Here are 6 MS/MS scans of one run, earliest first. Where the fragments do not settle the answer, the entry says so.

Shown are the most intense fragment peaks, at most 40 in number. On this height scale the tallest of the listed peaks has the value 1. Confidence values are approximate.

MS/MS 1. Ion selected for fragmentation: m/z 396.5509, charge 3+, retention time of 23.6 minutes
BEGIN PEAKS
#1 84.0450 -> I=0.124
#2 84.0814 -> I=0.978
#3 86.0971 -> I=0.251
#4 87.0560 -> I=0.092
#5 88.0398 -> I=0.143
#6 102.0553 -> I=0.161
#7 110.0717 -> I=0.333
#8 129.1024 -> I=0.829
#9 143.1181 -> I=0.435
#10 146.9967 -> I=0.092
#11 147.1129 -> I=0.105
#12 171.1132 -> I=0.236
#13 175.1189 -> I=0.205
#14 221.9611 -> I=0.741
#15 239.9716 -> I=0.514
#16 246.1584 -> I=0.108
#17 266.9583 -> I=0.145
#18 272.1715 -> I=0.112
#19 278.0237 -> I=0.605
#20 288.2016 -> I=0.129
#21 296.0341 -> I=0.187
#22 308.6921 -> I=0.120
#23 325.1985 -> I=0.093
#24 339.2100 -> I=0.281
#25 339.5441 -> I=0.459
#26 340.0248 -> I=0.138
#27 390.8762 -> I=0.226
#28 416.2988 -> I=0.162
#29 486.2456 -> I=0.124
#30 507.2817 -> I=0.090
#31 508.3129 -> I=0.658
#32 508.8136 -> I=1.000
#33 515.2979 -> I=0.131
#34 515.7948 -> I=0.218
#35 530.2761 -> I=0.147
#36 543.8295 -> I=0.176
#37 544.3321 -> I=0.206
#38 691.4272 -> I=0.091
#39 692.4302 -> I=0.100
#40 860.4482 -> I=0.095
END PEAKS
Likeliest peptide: KAQEDAEKLR (high)
Peak labels:
BEGIN PEAKS
#1 84.0450 -> I=0.124 <imm(E-H2O)>
#2 84.0814 -> I=0.978 <imm(K-NH3)>
#3 86.0971 -> I=0.251 <imm(L/I)>
#4 87.0560 -> I=0.092 <?>
#5 88.0398 -> I=0.143 <imm(D)>
#6 102.0553 -> I=0.161 <imm(E)>
#7 110.0717 -> I=0.333 <?>
#8 129.1024 -> I=0.829 <?>
#9 143.1181 -> I=0.435 <?>
#10 146.9967 -> I=0.092 <?>
#11 147.1129 -> I=0.105 <?>
#12 171.1132 -> I=0.236 <?>
#13 175.1189 -> I=0.205 <y1>
#14 221.9611 -> I=0.741 <?>
#15 239.9716 -> I=0.514 <?>
#16 246.1584 -> I=0.108 <?>
#17 266.9583 -> I=0.145 <?>
#18 272.1715 -> I=0.112 <?>
#19 278.0237 -> I=0.605 <?>
#20 288.2016 -> I=0.129 <y2>
#21 296.0341 -> I=0.187 <?>
#22 308.6921 -> I=0.120 <y5++>
#23 325.1985 -> I=0.093 <?>
#24 339.2100 -> I=0.281 <?>
#25 339.5441 -> I=0.459 <?>
#26 340.0248 -> I=0.138 <?>
#27 390.8762 -> I=0.226 <precursor-NH3+++>
#28 416.2988 -> I=0.162 <y3>
#29 486.2456 -> I=0.124 <y8-NH3++>
#30 507.2817 -> I=0.090 <?>
#31 508.3129 -> I=0.658 <?>
#32 508.8136 -> I=1.000 <?>
#33 515.2979 -> I=0.131 <?>
#34 515.7948 -> I=0.218 <?>
#35 530.2761 -> I=0.147 <y9++>
#36 543.8295 -> I=0.176 <?>
#37 544.3321 -> I=0.206 <?>
#38 691.4272 -> I=0.091 <?>
#39 692.4302 -> I=0.100 <?>
#40 860.4482 -> I=0.095 <y7>
END PEAKS

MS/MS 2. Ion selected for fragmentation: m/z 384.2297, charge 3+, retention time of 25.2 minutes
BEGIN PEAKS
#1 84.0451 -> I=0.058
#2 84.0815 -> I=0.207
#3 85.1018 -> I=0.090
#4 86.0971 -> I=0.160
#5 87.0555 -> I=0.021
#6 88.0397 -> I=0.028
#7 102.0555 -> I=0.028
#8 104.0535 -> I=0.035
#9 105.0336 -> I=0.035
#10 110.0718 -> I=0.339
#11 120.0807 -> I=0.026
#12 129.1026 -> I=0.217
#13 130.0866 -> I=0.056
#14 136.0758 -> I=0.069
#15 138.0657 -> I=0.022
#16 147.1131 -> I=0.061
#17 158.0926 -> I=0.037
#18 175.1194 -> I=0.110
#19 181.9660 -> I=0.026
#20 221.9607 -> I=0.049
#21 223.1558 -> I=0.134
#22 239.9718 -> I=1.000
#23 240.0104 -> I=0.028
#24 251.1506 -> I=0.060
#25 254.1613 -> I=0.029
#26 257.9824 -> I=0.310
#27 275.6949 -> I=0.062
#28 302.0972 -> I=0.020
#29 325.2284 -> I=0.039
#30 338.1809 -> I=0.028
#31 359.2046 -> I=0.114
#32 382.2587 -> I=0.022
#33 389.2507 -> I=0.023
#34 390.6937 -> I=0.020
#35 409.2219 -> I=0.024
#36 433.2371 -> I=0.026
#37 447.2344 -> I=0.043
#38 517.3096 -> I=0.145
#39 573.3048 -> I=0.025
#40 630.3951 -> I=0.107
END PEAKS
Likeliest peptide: RPKPVVDPSR (high)
Peak labels:
BEGIN PEAKS
#1 84.0451 -> I=0.058 <?>
#2 84.0815 -> I=0.207 <imm(K-NH3)>
#3 85.1018 -> I=0.090 <?>
#4 86.0971 -> I=0.160 <?>
#5 87.0555 -> I=0.021 <?>
#6 88.0397 -> I=0.028 <imm(D)>
#7 102.0555 -> I=0.028 <?>
#8 104.0535 -> I=0.035 <?>
#9 105.0336 -> I=0.035 <?>
#10 110.0718 -> I=0.339 <?>
#11 120.0807 -> I=0.026 <?>
#12 129.1026 -> I=0.217 <?>
#13 130.0866 -> I=0.056 <?>
#14 136.0758 -> I=0.069 <?>
#15 138.0657 -> I=0.022 <?>
#16 147.1131 -> I=0.061 <?>
#17 158.0926 -> I=0.037 <y1-NH3>
#18 175.1194 -> I=0.110 <y1>
#19 181.9660 -> I=0.026 <?>
#20 221.9607 -> I=0.049 <?>
#21 223.1558 -> I=0.134 <?>
#22 239.9718 -> I=1.000 <?>
#23 240.0104 -> I=0.028 <?>
#24 251.1506 -> I=0.060 <?>
#25 254.1613 -> I=0.029 <b2>
#26 257.9824 -> I=0.310 <?>
#27 275.6949 -> I=0.062 <?>
#28 302.0972 -> I=0.020 <?>
#29 325.2284 -> I=0.039 <?>
#30 338.1809 -> I=0.028 <?>
#31 359.2046 -> I=0.114 <y3>
#32 382.2587 -> I=0.022 <b3>
#33 389.2507 -> I=0.023 <?>
#34 390.6937 -> I=0.020 <?>
#35 409.2219 -> I=0.024 <?>
#36 433.2371 -> I=0.026 <?>
#37 447.2344 -> I=0.043 <?>
#38 517.3096 -> I=0.145 <?>
#39 573.3048 -> I=0.025 <y5>
#40 630.3951 -> I=0.107 <?>
END PEAKS

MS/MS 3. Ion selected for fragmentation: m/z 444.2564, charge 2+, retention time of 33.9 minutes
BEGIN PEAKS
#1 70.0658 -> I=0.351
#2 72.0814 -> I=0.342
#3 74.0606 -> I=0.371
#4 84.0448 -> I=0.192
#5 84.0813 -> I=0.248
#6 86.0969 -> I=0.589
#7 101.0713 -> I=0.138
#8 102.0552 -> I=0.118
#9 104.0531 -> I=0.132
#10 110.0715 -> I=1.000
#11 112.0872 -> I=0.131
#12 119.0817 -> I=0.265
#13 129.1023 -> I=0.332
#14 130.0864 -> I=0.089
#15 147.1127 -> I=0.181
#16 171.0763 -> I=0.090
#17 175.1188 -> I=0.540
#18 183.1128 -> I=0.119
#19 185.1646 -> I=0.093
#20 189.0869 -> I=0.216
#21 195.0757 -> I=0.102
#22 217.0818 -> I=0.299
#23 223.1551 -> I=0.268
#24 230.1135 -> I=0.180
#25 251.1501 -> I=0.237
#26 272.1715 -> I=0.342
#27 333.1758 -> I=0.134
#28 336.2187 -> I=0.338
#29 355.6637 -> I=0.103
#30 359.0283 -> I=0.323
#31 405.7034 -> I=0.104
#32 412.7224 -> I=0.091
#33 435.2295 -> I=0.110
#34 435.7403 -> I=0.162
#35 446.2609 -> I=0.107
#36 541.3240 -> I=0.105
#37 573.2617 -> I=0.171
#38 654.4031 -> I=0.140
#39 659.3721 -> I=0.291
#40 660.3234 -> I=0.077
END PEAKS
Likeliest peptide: SELNLRR (low)
Peak labels:
BEGIN PEAKS
#1 70.0658 -> I=0.351 <?>
#2 72.0814 -> I=0.342 <?>
#3 74.0606 -> I=0.371 <?>
#4 84.0448 -> I=0.192 <imm(E-H2O)>
#5 84.0813 -> I=0.248 <?>
#6 86.0969 -> I=0.589 <imm(L/I)>
#7 101.0713 -> I=0.138 <?>
#8 102.0552 -> I=0.118 <imm(E)>
#9 104.0531 -> I=0.132 <?>
#10 110.0715 -> I=1.000 <?>
#11 112.0872 -> I=0.131 <imm(R-NH3)>
#12 119.0817 -> I=0.265 <?>
#13 129.1023 -> I=0.332 <?>
#14 130.0864 -> I=0.089 <?>
#15 147.1127 -> I=0.181 <?>
#16 171.0763 -> I=0.090 <?>
#17 175.1188 -> I=0.540 <y1>
#18 183.1128 -> I=0.119 <?>
#19 185.1646 -> I=0.093 <?>
#20 189.0869 -> I=0.216 <a2>
#21 195.0757 -> I=0.102 <?>
#22 217.0818 -> I=0.299 <b2>
#23 223.1551 -> I=0.268 <?>
#24 230.1135 -> I=0.180 <?>
#25 251.1501 -> I=0.237 <?>
#26 272.1715 -> I=0.342 <?>
#27 333.1758 -> I=0.134 <?>
#28 336.2187 -> I=0.338 <y5++>
#29 355.6637 -> I=0.103 <?>
#30 359.0283 -> I=0.323 <?>
#31 405.7034 -> I=0.104 <?>
#32 412.7224 -> I=0.091 <?>
#33 435.2295 -> I=0.110 <?>
#34 435.7403 -> I=0.162 <precursor-NH3++>
#35 446.2609 -> I=0.107 <?>
#36 541.3240 -> I=0.105 <y4-NH3>
#37 573.2617 -> I=0.171 <?>
#38 654.4031 -> I=0.140 <y5-NH3>
#39 659.3721 -> I=0.291 <?>
#40 660.3234 -> I=0.077 <?>
END PEAKS

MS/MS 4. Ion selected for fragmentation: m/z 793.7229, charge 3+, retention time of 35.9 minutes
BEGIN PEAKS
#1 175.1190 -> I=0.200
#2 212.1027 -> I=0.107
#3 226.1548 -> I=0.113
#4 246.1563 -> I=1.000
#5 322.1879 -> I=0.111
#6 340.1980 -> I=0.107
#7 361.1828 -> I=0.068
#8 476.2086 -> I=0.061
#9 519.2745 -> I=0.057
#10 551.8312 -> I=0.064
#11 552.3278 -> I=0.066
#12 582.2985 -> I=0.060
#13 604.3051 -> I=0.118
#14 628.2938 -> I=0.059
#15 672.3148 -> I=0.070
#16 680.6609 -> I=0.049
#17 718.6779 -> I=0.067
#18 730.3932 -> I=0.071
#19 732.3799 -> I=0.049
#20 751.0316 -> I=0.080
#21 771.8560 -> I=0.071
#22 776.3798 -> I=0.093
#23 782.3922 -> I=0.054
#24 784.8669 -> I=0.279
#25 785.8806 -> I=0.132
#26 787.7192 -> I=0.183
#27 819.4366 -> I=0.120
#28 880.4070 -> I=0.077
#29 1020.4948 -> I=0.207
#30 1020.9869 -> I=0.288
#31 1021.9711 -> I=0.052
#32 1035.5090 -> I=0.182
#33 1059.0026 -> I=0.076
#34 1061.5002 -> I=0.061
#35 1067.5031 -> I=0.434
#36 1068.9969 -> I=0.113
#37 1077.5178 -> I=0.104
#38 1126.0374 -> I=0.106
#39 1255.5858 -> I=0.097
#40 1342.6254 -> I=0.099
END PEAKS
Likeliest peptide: KPNPLANSNTSGYSESKKDDAR (very high)
Peak labels:
BEGIN PEAKS
#1 175.1190 -> I=0.200 <y1>
#2 212.1027 -> I=0.107 <internal PN>
#3 226.1548 -> I=0.113 <b2>
#4 246.1563 -> I=1.000 <y2>
#5 322.1879 -> I=0.111 <b3-H2O>
#6 340.1980 -> I=0.107 <b3>
#7 361.1828 -> I=0.068 <y3>
#8 476.2086 -> I=0.061 <y4>
#9 519.2745 -> I=0.057 <b10++>
#10 551.8312 -> I=0.064 <?>
#11 552.3278 -> I=0.066 <?>
#12 582.2985 -> I=0.060 <b12-H2O++>
#13 604.3051 -> I=0.118 <y5>
#14 628.2938 -> I=0.059 <y11++>
#15 672.3148 -> I=0.070 <?>
#16 680.6609 -> I=0.049 <y19+++>
#17 718.6779 -> I=0.067 <y20+++>
#18 730.3932 -> I=0.071 <?>
#19 732.3799 -> I=0.049 <?>
#20 751.0316 -> I=0.080 <?>
#21 771.8560 -> I=0.071 <b15-H2O++>
#22 776.3798 -> I=0.093 <?>
#23 782.3922 -> I=0.054 <?>
#24 784.8669 -> I=0.279 <?>
#25 785.8806 -> I=0.132 <?>
#26 787.7192 -> I=0.183 <precursor-H2O+++>
#27 819.4366 -> I=0.120 <y7>
#28 880.4070 -> I=0.077 <?>
#29 1020.4948 -> I=0.207 <y19++>
#30 1020.9869 -> I=0.288 <?>
#31 1021.9711 -> I=0.052 <?>
#32 1035.5090 -> I=0.182 <y9>
#33 1059.0026 -> I=0.076 <b20-NH3++>
#34 1061.5002 -> I=0.061 <?>
#35 1067.5031 -> I=0.434 <b20++>
#36 1068.9969 -> I=0.113 <y20-NH3++>
#37 1077.5178 -> I=0.104 <y20++>
#38 1126.0374 -> I=0.106 <y21++>
#39 1255.5858 -> I=0.097 <y11>
#40 1342.6254 -> I=0.099 <y12>
END PEAKS

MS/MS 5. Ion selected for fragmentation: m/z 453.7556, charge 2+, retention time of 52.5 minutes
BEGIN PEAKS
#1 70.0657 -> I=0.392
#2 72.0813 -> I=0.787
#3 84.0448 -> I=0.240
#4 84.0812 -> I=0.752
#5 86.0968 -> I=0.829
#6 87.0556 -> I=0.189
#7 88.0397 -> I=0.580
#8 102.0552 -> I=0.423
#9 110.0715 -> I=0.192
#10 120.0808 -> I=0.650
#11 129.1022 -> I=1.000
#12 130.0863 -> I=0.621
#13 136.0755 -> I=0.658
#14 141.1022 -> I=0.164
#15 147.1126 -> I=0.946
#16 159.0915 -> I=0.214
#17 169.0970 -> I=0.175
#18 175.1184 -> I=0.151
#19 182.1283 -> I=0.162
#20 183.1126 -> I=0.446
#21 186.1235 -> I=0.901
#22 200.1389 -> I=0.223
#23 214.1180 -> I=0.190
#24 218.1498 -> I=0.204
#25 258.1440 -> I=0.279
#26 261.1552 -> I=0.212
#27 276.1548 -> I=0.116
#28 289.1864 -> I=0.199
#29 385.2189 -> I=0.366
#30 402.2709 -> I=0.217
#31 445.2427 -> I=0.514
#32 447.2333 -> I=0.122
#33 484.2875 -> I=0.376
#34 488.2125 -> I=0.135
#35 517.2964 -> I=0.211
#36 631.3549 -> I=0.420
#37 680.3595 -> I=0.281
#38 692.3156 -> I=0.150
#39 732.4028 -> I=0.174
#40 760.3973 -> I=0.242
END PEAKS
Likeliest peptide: RLDVFEK (very high)
Peak labels:
BEGIN PEAKS
#1 70.0657 -> I=0.392 <?>
#2 72.0813 -> I=0.787 <imm(V)>
#3 84.0448 -> I=0.240 <imm(E-H2O)>
#4 84.0812 -> I=0.752 <imm(K-NH3)>
#5 86.0968 -> I=0.829 <imm(L/I)>
#6 87.0556 -> I=0.189 <?>
#7 88.0397 -> I=0.580 <imm(D)>
#8 102.0552 -> I=0.423 <imm(E)>
#9 110.0715 -> I=0.192 <?>
#10 120.0808 -> I=0.650 <imm(F)>
#11 129.1022 -> I=1.000 <y1-H2O>
#12 130.0863 -> I=0.621 <y1-NH3>
#13 136.0755 -> I=0.658 <?>
#14 141.1022 -> I=0.164 <?>
#15 147.1126 -> I=0.946 <y1>
#16 159.0915 -> I=0.214 <?>
#17 169.0970 -> I=0.175 <?>
#18 175.1184 -> I=0.151 <?>
#19 182.1283 -> I=0.162 <?>
#20 183.1126 -> I=0.446 <?>
#21 186.1235 -> I=0.901 <?>
#22 200.1389 -> I=0.223 <?>
#23 214.1180 -> I=0.190 <?>
#24 218.1498 -> I=0.204 <?>
#25 258.1440 -> I=0.279 <y2-H2O>
#26 261.1552 -> I=0.212 <?>
#27 276.1548 -> I=0.116 <y2>
#28 289.1864 -> I=0.199 <?>
#29 385.2189 -> I=0.366 <b3>
#30 402.2709 -> I=0.217 <?>
#31 445.2427 -> I=0.514 <precursor-NH3++>
#32 447.2333 -> I=0.122 <?>
#33 484.2875 -> I=0.376 <b4>
#34 488.2125 -> I=0.135 <?>
#35 517.2964 -> I=0.211 <?>
#36 631.3549 -> I=0.420 <b5>
#37 680.3595 -> I=0.281 <?>
#38 692.3156 -> I=0.150 <?>
#39 732.4028 -> I=0.174 <a6>
#40 760.3973 -> I=0.242 <b6>
END PEAKS
Probable co-eluting peptide: QVYDIAAK, 2+, precursor 454.25. Ions: 218.1498 = y2; 289.1864 = y3; 402.2709 = y4; 517.2964 = y5; 680.3595 = y6

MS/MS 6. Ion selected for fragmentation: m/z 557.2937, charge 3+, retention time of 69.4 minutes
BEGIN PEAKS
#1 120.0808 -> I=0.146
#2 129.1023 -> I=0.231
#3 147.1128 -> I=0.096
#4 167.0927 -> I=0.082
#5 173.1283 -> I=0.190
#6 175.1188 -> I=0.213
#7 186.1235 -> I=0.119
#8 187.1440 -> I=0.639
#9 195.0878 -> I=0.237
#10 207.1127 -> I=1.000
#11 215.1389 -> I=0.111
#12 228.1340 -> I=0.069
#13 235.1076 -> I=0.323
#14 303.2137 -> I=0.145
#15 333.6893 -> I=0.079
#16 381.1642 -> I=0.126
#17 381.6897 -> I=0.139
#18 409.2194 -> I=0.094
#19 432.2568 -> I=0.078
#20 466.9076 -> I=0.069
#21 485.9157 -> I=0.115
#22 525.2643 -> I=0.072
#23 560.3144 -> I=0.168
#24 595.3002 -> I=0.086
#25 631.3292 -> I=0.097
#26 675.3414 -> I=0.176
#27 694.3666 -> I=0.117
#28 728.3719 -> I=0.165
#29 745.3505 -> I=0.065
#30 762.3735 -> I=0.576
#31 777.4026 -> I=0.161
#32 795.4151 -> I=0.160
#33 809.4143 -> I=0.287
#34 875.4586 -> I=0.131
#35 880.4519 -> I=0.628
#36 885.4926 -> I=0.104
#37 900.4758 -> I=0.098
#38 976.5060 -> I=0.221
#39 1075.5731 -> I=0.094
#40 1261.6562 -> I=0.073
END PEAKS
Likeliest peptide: TLGHWVTISDQEKR (very high)
Peak labels:
BEGIN PEAKS
#1 120.0808 -> I=0.146 <?>
#2 129.1023 -> I=0.231 <?>
#3 147.1128 -> I=0.096 <?>
#4 167.0927 -> I=0.082 <internal GH-CO>
#5 173.1283 -> I=0.190 <?>
#6 175.1188 -> I=0.213 <y1>
#7 186.1235 -> I=0.119 <?>
#8 187.1440 -> I=0.639 <a2>
#9 195.0878 -> I=0.237 <internal GH>
#10 207.1127 -> I=1.000 <?>
#11 215.1389 -> I=0.111 <b2>
#12 228.1340 -> I=0.069 <?>
#13 235.1076 -> I=0.323 <?>
#14 303.2137 -> I=0.145 <y2>
#15 333.6893 -> I=0.079 <?>
#16 381.1642 -> I=0.126 <internal GHW>
#17 381.6897 -> I=0.139 <y6++>
#18 409.2194 -> I=0.094 <b4>
#19 432.2568 -> I=0.078 <y3>
#20 466.9076 -> I=0.069 <y11+++>
#21 485.9157 -> I=0.115 <y12+++>
#22 525.2643 -> I=0.072 <?>
#23 560.3144 -> I=0.168 <y4>
#24 595.3002 -> I=0.086 <b5>
#25 631.3292 -> I=0.097 <y10++>
#26 675.3414 -> I=0.176 <y5>
#27 694.3666 -> I=0.117 <b6>
#28 728.3719 -> I=0.165 <y12++>
#29 745.3505 -> I=0.065 <y6-NH3>
#30 762.3735 -> I=0.576 <y6>
#31 777.4026 -> I=0.161 <b7-H2O>
#32 795.4151 -> I=0.160 <b7>
#33 809.4143 -> I=0.287 <?>
#34 875.4586 -> I=0.131 <y7>
#35 880.4519 -> I=0.628 <?>
#36 885.4926 -> I=0.104 <?>
#37 900.4758 -> I=0.098 <?>
#38 976.5060 -> I=0.221 <y8>
#39 1075.5731 -> I=0.094 <y9>
#40 1261.6562 -> I=0.073 <y10>
END PEAKS

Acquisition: The study covers Homo sapiens and Mus musculus. Digestion enzyme: trypsin. The measurements were made on Q Exactive.